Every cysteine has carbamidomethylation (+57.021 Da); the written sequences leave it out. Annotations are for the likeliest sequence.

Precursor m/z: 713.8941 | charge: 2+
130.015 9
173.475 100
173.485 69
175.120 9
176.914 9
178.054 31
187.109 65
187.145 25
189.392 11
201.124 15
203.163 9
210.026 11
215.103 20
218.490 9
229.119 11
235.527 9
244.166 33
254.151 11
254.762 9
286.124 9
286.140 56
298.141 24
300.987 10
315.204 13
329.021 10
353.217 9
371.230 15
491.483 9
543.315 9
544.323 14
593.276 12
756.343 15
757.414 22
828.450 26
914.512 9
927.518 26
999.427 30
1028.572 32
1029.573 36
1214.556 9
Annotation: 201.124 -> a2, 229.119 -> b2, 244.166 -> y2, 286.140 -> b3, 298.141 -> internal EAP, 315.204 -> y3, 371.230 -> internal GLTV, 543.315 -> y5, 757.414 -> y7, 828.450 -> y8, 927.518 -> y9, 1028.572 -> y10, 1029.573 -> y10 13C
Peptide matches: {"LDGLTVAVDVEAPK": "near certain"}
PTMs: none
Monoisotopic mass: 1425.7715 Da
Mass error: +1.5 ppm
Share of listed intensity explained: 37%
Bond coverage: 9 of 13
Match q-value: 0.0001
Species: Nitratidesulfovibrio vulgaris

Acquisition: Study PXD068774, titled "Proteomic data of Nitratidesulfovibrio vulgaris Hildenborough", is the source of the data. Organism of origin: Nitratidesulfovibrio vulgaris str. Hildenborough. The study examines how the sulfonamide antibiotic sulfamethoxazole (SMX) affects the physiology and proteome of the sulfate-reducing bacterium Nitratidesulfovibrio vulgaris Hildenborough, which transforms SMX anaerobically. Triplicate cultures grown on hydrogen plus acetate with sulfate, with or without 100 µM SMX, and SMX cultures grown with lactate and sulfate were harvested in stationary phase for label-free shotgun proteomics. Conditions of this sample: strain: Hildenborough DSM 644; material: whole cell pellet; treatment: no sulfamethoxazole; dose: 0 µM; medium: hydrogen, acetate, sulfate; time: day 31, late stationary phase; extract: tryptic digest of crude extract. Digestion was done with trypsin. Precursors were fragmented using HCD; instrument: Orbitrap Fusion.